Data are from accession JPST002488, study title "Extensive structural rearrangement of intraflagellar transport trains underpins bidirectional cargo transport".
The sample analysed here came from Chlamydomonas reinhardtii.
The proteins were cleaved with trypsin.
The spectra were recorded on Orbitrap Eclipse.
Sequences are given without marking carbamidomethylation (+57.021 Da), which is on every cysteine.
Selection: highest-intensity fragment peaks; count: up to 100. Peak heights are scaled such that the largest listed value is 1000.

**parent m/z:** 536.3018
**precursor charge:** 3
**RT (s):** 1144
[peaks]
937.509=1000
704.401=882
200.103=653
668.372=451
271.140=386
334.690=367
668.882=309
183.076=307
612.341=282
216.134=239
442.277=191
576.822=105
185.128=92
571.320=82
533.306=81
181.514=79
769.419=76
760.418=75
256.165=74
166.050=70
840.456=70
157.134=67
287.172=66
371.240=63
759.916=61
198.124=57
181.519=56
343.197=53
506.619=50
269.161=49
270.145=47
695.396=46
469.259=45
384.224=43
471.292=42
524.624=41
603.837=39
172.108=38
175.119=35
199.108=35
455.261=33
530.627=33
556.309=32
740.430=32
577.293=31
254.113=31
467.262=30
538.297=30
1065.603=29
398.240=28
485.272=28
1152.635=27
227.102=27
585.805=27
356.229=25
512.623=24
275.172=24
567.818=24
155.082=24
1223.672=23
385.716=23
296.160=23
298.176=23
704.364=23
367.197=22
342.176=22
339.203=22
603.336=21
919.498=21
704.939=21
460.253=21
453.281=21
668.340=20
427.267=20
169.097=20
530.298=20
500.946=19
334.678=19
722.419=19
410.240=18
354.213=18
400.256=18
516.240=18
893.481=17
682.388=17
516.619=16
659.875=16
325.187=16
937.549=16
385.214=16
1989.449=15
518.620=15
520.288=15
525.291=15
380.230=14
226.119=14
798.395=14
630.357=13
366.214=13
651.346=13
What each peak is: 175.119 (y_1 +R), 371.240 (y_3 +PV), 442.277 (y_4 +A), 571.320 (y_5 +E), 668.372 (y_6 +P), 334.690 (y_6^2), 769.419 (y_7 +T), 385.214 (y_7^2), 840.456 (y_8 +A), 937.509 (y_9 +P), 469.259 (y_9^2), 1065.603 (y_10 +K), 533.306 (y_10^2), 1152.635 (y_11 +S), 576.822 (y_11^2), 1223.672 (y_12 +A), 612.341 (y_12^2), 668.882 (y_13^2 +L), 704.401 (y_14^2 +A), 512.623 (y_15^3 +Q), 200.103 (b_2 +AQ), 271.140 (b_3 +A), 384.224 (b_4 +L), 455.261 (b_5 +A), 354.213 (y_3-NH3), 651.346 (y_6-NH3), 919.498 (y_9-H2O), 460.253 (y_9-H2O^2), 567.818 (y_11-H2O^2), 603.336 (y_12-H2O^2), 659.875 (y_13-H2O^2), 695.396 (y_14-H2O^2), 759.916 (y_15-NH3^2), 183.076 (b_2-NH3), 254.113 (b_3-NH3), 366.214 (b_4-H2O), 367.197 (b_4-NH3), 172.108 (a_2), 356.229 (a_4), 427.267 (a_5), 530.298 (precursor-H2O^3), 530.627 (precursor-NH3^3), 157.134 (internal AL-CO), 169.097 (internal PA), 185.128 (internal AL), 198.124 (internal SK-H2O), 199.108 (internal TP), 216.134 (internal SK), 227.102 (internal PE), 256.165 (internal ALA), 269.161 (internal ASK-H2O), 270.145 (internal PAT), 287.172 (internal ASK), 343.197 (internal ALAS), 398.240 (internal KPAT), 400.256 (internal LASK), 760.418 (y_15-NH3^2+i)
Candidates, best first:
1) AQALASKPATPEAPVR (prob. 99%)
Modifications: none
Calculated mass: 1605.8839 Da
Mass error: -0.2 ppm
Explained intensity: 86%
Backbone bonds with an ion: 14 of 15
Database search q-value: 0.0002
Taxon: Chlamydomonas reinhardtii
Precursor neutral mass: 1605.884 Da
Order not fixed by the main ion series: P14-V15